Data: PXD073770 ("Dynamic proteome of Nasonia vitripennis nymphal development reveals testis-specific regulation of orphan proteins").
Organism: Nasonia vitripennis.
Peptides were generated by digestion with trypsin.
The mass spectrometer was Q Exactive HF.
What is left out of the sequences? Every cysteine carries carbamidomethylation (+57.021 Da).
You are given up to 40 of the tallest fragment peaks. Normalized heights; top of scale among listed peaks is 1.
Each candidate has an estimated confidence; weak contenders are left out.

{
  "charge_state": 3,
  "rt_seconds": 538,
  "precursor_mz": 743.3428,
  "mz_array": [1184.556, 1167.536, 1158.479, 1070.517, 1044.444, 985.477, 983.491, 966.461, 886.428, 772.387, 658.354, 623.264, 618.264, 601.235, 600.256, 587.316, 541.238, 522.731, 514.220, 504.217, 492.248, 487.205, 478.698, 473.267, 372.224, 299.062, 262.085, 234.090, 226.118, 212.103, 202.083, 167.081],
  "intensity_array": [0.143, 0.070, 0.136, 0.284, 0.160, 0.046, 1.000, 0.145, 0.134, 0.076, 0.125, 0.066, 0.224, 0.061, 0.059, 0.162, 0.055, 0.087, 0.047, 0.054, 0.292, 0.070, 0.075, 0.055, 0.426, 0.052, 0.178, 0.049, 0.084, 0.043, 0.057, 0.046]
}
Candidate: CTNKNPSGNANSPNNANTPQK (confidence 99%)
Mods: only the fixed ones; Molecular formula: C87H142N32O35S; Precursor mass error: +1.3 ppm; Matched intensity: 96%; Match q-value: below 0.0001; From protein: CCHC-type domain-containing protein (100116612, A0A7M7G1J8)
Matched peaks:
  202.083 int(NS)
  212.103 int(NP)
  226.118 int(PQ)
  234.090 a2+
  262.085 b2+
  372.224 y3+
  473.267 y4+
  478.698 b9-NH3++
  487.205 b9++
  492.248 y9++
  504.217 b4+
  514.220 b10-NH3++
  522.731 b10++
  587.316 y5+
  600.256 b5-H2O+
  601.235 b5-NH3+
  618.264 b5+
  623.264 b12++
  658.354 y6+
  772.387 y7+
  886.428 y8+
  966.461 y9-NH3+
  983.491 y9+
  1044.444 b10+
  1070.517 y10+
  1158.479 b11+
  1167.536 y11-NH3+
  1184.556 y11+